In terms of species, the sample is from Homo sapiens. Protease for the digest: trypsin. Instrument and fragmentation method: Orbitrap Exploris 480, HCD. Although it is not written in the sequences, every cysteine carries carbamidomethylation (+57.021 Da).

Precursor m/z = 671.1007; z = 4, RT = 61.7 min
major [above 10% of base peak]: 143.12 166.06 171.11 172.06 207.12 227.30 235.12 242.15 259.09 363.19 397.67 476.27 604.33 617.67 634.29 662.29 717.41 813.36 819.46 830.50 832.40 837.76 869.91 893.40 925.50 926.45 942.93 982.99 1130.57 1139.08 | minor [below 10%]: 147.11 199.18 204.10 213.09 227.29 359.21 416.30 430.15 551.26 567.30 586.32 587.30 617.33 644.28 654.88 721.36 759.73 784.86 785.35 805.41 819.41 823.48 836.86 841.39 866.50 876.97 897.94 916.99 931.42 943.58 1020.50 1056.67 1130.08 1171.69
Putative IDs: {"AVPHPDSQPDTIDHDLLLLQLSEK": "99%"}
Modified residues: none; Precursor error: +1.1 ppm; Intensity explained: 70%; Backbone bonds with an ion: 16 of 23; Measured neutral mass: 2680.374 Da
Identified fragments:
ion	m/z
a2	143.12
internal PH	235.12
y16^2+	925.50
y20^2+	1139.08
b17^2+	926.45
b2	171.11
y6	717.41
y22^3+	837.76
y5	604.33
b16^2+	869.91
y7	830.50
y4	476.27
y3	363.19
y20-NH3^2+	1130.57
b8	832.40
b18^2+	982.99
y14^2+	819.46
internal PHPDSQ	662.29
y16^3+ isotope	617.67
b15^2+	813.36
internal PH-CO	207.12
internal LQ	242.15
y1	147.11
y5-NH3	587.30
y10	1171.69
y16^3+	617.33
y21^3+	805.41
y20-H2O^2+	1130.08
y15^2+	876.97
y6^2+	359.21
y20^3+	759.73
y9	1056.67
y8	943.58
y5-H2O	586.32
internal PD	213.09
y16-NH3^2+	916.99
y11^2+	654.88